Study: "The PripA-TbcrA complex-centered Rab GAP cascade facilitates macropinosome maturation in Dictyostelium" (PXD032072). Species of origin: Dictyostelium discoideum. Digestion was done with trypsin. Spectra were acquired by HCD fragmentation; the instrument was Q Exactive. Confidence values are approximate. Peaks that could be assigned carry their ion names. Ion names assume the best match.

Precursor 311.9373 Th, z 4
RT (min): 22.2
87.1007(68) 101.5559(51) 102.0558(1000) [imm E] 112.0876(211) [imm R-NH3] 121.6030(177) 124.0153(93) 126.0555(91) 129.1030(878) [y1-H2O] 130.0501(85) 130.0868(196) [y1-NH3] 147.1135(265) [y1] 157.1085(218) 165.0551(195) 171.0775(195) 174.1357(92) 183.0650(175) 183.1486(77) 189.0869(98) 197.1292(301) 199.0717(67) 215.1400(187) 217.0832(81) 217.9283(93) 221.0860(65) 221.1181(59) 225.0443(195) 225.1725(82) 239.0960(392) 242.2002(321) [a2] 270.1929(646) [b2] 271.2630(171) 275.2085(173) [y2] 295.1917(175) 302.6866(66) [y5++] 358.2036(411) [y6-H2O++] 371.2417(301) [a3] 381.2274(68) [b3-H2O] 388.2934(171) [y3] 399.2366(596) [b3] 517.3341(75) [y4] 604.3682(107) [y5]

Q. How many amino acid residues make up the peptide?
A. Length: 10 residues.

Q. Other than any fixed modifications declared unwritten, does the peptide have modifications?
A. No modification to report.

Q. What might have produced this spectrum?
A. RLEIESEIKK
Conf.: 99%